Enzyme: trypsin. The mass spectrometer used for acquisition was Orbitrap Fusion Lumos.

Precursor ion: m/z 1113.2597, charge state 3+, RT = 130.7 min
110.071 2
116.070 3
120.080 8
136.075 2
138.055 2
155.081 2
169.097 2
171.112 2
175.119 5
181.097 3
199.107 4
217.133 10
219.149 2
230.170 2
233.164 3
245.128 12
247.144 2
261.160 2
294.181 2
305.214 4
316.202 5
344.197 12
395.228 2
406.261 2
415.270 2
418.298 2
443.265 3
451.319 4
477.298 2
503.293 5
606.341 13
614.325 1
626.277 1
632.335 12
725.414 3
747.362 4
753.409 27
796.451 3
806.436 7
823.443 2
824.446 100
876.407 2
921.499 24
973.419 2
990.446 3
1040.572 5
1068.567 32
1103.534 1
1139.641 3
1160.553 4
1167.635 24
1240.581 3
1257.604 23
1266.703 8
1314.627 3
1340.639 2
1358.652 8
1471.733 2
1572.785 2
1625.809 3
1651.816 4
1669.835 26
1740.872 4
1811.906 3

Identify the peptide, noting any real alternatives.
1. [+304.2071]-TAEFAPFVVFIAAPTITPGLNEDESLQR (0.99)

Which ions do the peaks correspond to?
120.080,immonium F
155.081,PG internal
169.097,AP internal
171.112,GL internal
175.119,y1
181.097,PT-H2O internal
199.107,PT internal
217.133,PF-CO internal
219.149,FV-CO internal
233.164,FI-CO internal
245.128,PF internal
247.144,FV internal
261.160,FI internal
305.214,tag ion
344.197,PFV internal
406.261,b1
443.265,PFVV internal
477.298,b2
503.293,y4
606.341,b3
614.325,y5-H2O
626.277,PGLNED internal
632.335,y5
725.414,a4
747.362,y6
753.409,b4
796.451,a5
806.436,b5-H2O
824.446,b5
876.407,y7
921.499,b6
973.419,y8-NH3
990.446,y8
1040.572,a7
1068.567,b7
1103.534,y9
1139.641,a8
1160.553,y10
1167.635,b8
1240.581,y11-NH3
1257.604,y11
1266.703,b9
1340.639,y12-H2O
1358.652,y12
1471.733,y13
1572.785,y14
1651.816,y15-H2O
1669.835,y15
1740.872,y16
1811.906,y17

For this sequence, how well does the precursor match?
The m/z should be 1113.2595 in theory, so the error is +0.2 ppm.

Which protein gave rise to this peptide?
Peripheral plasma membrane protein CASK (Cask, O70589), residues 847 to 874.